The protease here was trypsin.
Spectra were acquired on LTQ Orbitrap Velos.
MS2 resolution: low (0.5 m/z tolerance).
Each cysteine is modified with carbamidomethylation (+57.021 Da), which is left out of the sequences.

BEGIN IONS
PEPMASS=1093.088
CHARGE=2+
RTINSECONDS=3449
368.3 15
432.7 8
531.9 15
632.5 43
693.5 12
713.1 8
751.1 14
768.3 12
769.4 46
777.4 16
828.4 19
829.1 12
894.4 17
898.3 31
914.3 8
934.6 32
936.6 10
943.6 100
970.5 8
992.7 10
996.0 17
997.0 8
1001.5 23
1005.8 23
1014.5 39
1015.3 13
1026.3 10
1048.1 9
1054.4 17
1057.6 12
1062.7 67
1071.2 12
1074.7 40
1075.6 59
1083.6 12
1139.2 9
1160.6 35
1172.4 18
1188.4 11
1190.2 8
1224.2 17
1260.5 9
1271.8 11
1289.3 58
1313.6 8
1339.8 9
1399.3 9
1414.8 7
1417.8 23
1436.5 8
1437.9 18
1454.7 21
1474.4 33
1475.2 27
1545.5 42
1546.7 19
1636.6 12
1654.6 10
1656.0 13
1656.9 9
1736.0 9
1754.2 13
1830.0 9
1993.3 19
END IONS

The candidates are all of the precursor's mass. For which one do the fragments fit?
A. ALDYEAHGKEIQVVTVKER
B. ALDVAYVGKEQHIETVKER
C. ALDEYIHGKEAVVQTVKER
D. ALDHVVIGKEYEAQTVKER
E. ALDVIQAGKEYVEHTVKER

Option E.

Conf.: secure, 99%
Identified fragments: 632.5 is y5, 693.5 is b7-H2O, 768.3 is b8, 769.4 is y6, 777.4 is b14 2+, 898.3 is y7, 934.6 is y16-H2O 2+, 943.6 is y16 2+, 1057.6 is y18 2+, 1160.6 is y9, 1188.4 is b11, 1289.3 is y10, 1417.8 is y11, 1474.4 is y12, 1545.5 is y13, 1654.6 is b15, 1736.0 is b16-H2O